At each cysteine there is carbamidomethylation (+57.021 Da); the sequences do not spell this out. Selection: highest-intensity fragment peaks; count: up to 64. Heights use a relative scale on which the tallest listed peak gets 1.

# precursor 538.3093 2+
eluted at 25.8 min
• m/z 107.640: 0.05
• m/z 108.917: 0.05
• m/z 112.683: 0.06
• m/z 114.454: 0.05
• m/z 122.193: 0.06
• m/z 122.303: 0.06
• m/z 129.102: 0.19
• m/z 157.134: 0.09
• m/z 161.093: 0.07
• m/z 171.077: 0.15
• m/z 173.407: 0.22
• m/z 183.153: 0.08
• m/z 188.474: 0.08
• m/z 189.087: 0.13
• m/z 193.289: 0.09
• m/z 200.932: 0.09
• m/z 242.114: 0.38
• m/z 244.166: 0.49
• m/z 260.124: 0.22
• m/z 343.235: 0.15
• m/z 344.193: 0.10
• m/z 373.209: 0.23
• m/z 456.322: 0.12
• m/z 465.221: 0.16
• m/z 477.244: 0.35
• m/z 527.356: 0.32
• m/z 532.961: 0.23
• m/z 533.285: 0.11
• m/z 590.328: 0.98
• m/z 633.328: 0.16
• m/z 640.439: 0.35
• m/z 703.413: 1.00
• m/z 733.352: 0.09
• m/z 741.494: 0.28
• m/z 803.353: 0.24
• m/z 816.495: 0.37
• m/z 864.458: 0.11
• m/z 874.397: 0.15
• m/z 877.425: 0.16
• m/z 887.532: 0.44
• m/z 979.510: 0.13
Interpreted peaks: 161.09 [a2], 171.08 [b2-H2O], 189.09 [b2], 242.11 [b3-H2O], 260.12 [b3], 373.21 [b4], 477.24 [y4], 590.33 [y5], 703.41 [y6], 816.50 [y7], 887.53 [y8]
First choice: STALLINTSR, probability 99%
Chemical formula: C45H82N14O16; Precursor mass error: +0.7 ppm; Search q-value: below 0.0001; Protein match: Glycerate dehydrogenase (hprA, A0A0D8FSG9); Protein positions: 227-236; Protein's organism: Ferrimicrobium acidiphilum; Observed mass: 1074.604 Da
Looks chimeric with: SKSEEGANATLALVPK/3 at m/z 538.96, with 244.17 [y2], 343.24 [y3], 456.32 [y4], 527.36 [y5], 640.44 [y6], 741.49 [y7], 803.35 [b8], 874.40 [b9]

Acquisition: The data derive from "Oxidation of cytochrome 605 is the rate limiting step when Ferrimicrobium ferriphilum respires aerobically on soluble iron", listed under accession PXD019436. The sample under study is from Ferrimicrobium acidiphilum DSM 19497. Sample details: strain: DSM 19497; material: cells. Digestion: trypsin. Which instrument and fragmentation? Orbitrap Fusion and HCD.